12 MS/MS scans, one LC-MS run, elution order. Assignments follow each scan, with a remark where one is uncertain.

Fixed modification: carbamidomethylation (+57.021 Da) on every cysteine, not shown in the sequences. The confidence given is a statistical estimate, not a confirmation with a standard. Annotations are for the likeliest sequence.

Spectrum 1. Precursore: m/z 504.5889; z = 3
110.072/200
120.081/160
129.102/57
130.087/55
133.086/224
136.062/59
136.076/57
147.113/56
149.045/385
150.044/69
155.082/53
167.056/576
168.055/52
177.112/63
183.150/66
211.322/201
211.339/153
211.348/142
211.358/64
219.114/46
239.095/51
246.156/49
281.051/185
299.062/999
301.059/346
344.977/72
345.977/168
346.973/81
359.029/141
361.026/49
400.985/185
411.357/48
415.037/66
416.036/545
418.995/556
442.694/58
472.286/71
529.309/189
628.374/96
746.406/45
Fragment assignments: {"imm. H": 110.072, "b7++": 442.694, "y4": 472.286, "y5": 529.309, "y6": 628.374}
Match: WRGHAM(ox)EVGPLSR - 65%; else none of these - 35%
Measured neutral mass: 1510.745 Da

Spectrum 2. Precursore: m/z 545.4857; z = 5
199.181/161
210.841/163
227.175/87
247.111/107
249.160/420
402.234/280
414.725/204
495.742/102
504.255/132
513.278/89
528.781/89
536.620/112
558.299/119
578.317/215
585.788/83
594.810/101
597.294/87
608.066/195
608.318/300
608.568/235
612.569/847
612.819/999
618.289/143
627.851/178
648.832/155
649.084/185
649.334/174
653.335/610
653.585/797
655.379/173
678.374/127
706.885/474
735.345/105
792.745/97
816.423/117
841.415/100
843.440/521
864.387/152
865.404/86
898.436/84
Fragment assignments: {"a2": 249.160, "y8++": 414.725, "internal LRQD": 513.278, "y10++": 528.781, "y6": 558.299, "y11++": 578.317, "y12++": 627.851, "y13++": 678.374, "y14++": 706.885, "y22+++": 792.745, "y23+++": 816.423}
Match: LYAEQLRQDGHGTVVVENRPGASAR - 90%
Mods: none
Elemental formula: C115H187N39O38
Calculated mass: 2722.3899 Da
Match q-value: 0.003
Protein: Probable extra-cytoplasmic solute receptor (H16_A1883, Q0KAI7)
Residues: 41-65
Measured neutral mass: 2722.392 Da

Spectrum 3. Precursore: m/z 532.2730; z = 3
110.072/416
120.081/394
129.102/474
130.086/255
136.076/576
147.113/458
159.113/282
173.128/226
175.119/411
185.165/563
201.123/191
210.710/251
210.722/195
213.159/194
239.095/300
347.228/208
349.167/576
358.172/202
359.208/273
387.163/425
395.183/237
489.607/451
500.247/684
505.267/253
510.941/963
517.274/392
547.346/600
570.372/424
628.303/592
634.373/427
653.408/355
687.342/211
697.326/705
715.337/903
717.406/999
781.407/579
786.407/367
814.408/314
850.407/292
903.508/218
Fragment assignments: {"y1-H2O": 129.102, "y1-NH3": 130.086, "y1": 147.113, "b6-H2O++": 349.167, "b6++": 358.172, "b3": 387.163, "b4": 500.247, "p-CH4SO+++": 510.941, "y5-CH4SO": 570.372, "b5": 628.303, "y5": 634.373, "a6": 687.342, "b6-H2O": 697.326, "b6": 715.337, "y6-CH4SO": 717.406, "y6": 781.407, "a7": 786.407, "b7": 814.408, "y8-CH4SO": 903.508}
Match: RDDLQSVM(ox)AM(ox)LRK - 99%
Mods: oxidation on M8 and oxidation on M10
Elemental formula: C64H115N21O22S2
Calculated mass: 1593.7967 Da
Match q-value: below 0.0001
Protein: Nucleotide-binding protein H16_A3060 (H16_A3060, Q0K786)
Residues: 135-147
Measured neutral mass: 1593.797 Da

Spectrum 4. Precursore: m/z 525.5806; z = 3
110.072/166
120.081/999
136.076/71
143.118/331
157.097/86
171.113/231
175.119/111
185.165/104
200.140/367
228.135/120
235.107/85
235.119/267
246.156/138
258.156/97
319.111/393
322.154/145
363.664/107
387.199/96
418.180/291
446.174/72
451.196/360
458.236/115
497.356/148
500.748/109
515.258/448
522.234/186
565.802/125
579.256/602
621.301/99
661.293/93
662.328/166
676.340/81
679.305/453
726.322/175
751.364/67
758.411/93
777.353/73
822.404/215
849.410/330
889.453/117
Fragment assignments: {"imm. H": 110.072, "imm. F": 120.081, "a2": 143.118, "b2": 171.113, "y1": 175.119, "internal PH": 235.119, "y2-CH4SO": 258.156, "y2": 322.154, "y6++": 363.664, "y3-CH4SO": 387.199, "y3": 451.196, "y4-CH4SO": 458.236, "y5-CH4SO": 515.258, "y4": 522.234, "y5": 579.256, "b6": 621.301, "y6-CH4SO": 662.328, "internal PHTDID": 679.305, "y6": 726.322, "y7-CH4SO": 777.353, "b8": 849.410}
Match: VAPHTDIDFGAEM(ox)R - 99%
Mods: oxidation on M13
Elemental formula: C67H103N19O23S
Calculated mass: 1573.7195 Da
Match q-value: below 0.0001
Measured neutral mass: 1573.720 Da

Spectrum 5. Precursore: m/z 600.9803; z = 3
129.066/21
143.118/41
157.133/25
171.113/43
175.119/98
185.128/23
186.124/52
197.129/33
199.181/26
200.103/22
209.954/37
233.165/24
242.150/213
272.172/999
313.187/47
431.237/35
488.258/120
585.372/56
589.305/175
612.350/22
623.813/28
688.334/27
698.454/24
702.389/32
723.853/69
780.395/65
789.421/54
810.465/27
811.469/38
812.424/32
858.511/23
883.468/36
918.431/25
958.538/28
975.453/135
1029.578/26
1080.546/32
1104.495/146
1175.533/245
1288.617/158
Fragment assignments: {"b2": 129.066, "internal AI-CO": 157.133, "y1": 175.119, "internal AI": 185.128, "b3": 242.150, "y2": 272.172, "y11++": 623.813, "y12++": 688.334, "y13++": 723.853, "y14++": 780.395}
Match: GAILAEGPYAEVSRDPR - 90%
Mods: none
Elemental formula: C78H125N23O26
Calculated mass: 1799.9166 Da
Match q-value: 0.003
Measured neutral mass: 1799.919 Da

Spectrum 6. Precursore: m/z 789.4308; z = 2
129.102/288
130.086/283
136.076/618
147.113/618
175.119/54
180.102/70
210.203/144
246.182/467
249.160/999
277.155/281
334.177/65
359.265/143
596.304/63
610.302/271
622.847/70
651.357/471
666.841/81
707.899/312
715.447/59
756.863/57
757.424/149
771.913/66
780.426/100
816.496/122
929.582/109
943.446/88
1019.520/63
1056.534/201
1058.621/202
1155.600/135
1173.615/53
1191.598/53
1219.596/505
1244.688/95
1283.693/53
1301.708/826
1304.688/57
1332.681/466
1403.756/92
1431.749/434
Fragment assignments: {"y1-H2O": 129.102, "y1-NH3": 130.086, "imm. Y": 136.076, "y1": 147.113, "y2": 246.182, "a2": 249.160, "b2": 277.155, "b3": 334.177, "y3": 359.265, "b11++": 610.302, "y11++": 622.847, "y12++": 651.357, "b12++": 666.841, "y13++": 707.899, "y6": 715.447, "p-H2O++": 780.426, "y7": 816.496, "y8": 929.582, "b9": 1019.520, "y9": 1058.621, "a11": 1191.598, "b11": 1219.596, "y11": 1244.688, "y12-H2O": 1283.693, "y12": 1301.708, "a12": 1304.688, "b12": 1332.681, "a13": 1403.756, "b13": 1431.749}
Match: YLGGEELTRAEIVK - 99%
Mods: none
Elemental formula: C70H116N18O23
Calculated mass: 1576.8461 Da
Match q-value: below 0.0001
Protein: Elongation factor G (fusA, Q0K611)
Residues: 237-250
Measured neutral mass: 1576.847 Da

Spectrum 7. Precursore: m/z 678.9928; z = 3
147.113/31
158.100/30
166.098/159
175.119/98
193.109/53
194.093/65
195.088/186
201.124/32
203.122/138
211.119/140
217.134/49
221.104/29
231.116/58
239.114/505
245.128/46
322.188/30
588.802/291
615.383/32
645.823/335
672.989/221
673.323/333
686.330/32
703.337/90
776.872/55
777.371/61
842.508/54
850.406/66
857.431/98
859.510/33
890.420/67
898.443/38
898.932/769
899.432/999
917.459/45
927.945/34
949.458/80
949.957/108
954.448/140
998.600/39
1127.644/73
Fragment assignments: none made
Match: no peptide assigned
Measured neutral mass: 2033.957 Da

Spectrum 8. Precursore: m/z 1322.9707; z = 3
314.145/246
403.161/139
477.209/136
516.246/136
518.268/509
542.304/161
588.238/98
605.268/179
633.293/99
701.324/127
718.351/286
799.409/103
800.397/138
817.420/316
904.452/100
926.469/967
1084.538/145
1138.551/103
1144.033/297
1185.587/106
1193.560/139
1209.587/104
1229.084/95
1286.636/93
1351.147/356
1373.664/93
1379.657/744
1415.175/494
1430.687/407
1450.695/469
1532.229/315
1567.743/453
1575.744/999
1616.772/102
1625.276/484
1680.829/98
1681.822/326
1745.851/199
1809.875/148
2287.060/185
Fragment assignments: {"b3": 314.145, "b4": 477.209, "y5": 518.268, "b6-NH3": 588.238, "b6": 605.268, "y6": 633.293, "b7-NH3": 701.324, "b7": 718.351, "b8-H2O": 799.409, "b8-NH3": 800.397, "b8": 817.420, "b9": 904.452, "y9": 926.469, "y11": 1084.538, "b11": 1138.551, "y23++": 1144.033, "y12": 1185.587, "y24++": 1193.560, "b12": 1209.587, "y25++": 1229.084, "y13": 1286.636, "y27++": 1351.147, "y14": 1373.664, "y28++": 1379.657, "y29++": 1415.175, "y15": 1430.687, "y30++": 1450.695, "y31++": 1532.229, "y16": 1567.743, "y32++": 1575.744, "y33-NH3++": 1616.772, "y33++": 1625.276, "b17": 1680.829, "y34++": 1681.822, "y36++": 1745.851, "y18": 1809.875, "b23": 2287.060}
Match: GQQYGALVSYAAGPFAVGAAYDEIHGSTTGTPPVDASGQR - 99%
Mods: none
Elemental formula: C174H260N48O59
Calculated mass: 3965.8820 Da
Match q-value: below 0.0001
Protein: Porin (H16_A3402, Q0K6A1)
Residues: 207-246
Measured neutral mass: 3965.890 Da

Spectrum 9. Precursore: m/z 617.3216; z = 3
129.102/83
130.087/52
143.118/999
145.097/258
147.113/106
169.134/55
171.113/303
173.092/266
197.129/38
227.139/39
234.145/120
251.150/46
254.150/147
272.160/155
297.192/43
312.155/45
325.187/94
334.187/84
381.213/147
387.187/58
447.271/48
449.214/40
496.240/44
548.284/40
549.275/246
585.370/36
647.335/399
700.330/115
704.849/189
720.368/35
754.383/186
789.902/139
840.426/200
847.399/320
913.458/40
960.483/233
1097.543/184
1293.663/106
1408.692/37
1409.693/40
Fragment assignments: {"y1-H2O": 129.102, "y1-NH3": 130.087, "a2": 143.118, "internal TA-CO": 145.097, "y1": 147.113, "internal PV-CO": 169.134, "b2": 171.113, "internal TA": 173.092, "internal PV": 197.129, "y2": 234.145, "internal HI": 251.150, "b3-H2O": 254.150, "b3": 272.160, "internal VDP": 312.155, "b4-H2O": 325.187, "internal PVH": 334.187, "y3": 381.213, "internal TAVD": 387.187, "internal PVHI": 447.271, "internal DPVH": 449.214, "y4": 496.240, "y9++": 549.275, "y11++": 647.335, "y6": 700.330, "y12++": 704.849, "y13++": 754.383, "y14++": 789.902, "y15++": 840.426, "y7": 847.399, "y8": 960.483, "y9": 1097.543, "y11": 1293.663, "y12": 1408.692, "y12 13C": 1409.693}
Match: GITAVDPVHIFGFDFSK - 99%
Mods: none
Elemental formula: C88H128N20O24
Calculated mass: 1848.9410 Da
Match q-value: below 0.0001
Protein: ABC transporter ATP-binding protein (livM2, Q0K7B8)
Residues: 176-192
Measured neutral mass: 1848.943 Da

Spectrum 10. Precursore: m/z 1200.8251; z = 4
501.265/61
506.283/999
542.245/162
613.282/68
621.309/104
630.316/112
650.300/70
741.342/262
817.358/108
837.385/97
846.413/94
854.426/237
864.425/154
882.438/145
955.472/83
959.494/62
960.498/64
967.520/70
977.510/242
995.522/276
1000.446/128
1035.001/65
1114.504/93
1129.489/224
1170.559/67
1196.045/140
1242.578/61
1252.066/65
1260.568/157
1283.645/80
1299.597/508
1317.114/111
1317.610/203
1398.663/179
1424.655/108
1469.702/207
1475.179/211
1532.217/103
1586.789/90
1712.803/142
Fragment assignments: none made
Match: no peptide assigned
Measured neutral mass: 4799.271 Da

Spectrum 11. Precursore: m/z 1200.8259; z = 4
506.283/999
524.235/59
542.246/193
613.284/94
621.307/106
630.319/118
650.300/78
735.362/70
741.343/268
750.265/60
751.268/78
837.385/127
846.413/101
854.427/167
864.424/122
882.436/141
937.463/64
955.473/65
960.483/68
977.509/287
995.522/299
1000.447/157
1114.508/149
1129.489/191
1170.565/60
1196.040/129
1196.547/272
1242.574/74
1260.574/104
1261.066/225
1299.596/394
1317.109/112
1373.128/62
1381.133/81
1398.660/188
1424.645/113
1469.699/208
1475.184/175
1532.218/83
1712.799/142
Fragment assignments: none made
Match: no reliable match
Measured neutral mass: 4799.274 Da

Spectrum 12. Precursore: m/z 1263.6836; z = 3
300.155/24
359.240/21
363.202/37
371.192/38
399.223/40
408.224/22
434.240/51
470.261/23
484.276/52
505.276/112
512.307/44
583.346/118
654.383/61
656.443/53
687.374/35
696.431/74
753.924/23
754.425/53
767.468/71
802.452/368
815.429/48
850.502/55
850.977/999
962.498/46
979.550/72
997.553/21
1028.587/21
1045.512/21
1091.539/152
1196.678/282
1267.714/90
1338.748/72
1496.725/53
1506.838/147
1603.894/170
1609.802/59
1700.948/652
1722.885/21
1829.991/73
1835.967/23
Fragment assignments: none made
Match: unidentified
Measured neutral mass: 3788.029 Da

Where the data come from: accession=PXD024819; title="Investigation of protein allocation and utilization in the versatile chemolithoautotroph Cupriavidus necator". This sample is of Cupriavidus necator H16 origin. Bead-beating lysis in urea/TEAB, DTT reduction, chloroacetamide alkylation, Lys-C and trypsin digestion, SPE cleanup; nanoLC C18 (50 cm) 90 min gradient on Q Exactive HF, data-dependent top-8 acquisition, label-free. Sample conditions: strain: H16 (DSM 428); genome: GCA_000009285.2; material: whole cells; setting: chemostat steady state; medium: minimal medium, ammonium limitation (fructose carbon source); dilution rate: 0.25 per hour. Digestion of the proteins employed trypsin. Spectra were acquired by HCD fragmentation; the instrument was Q Exactive HF.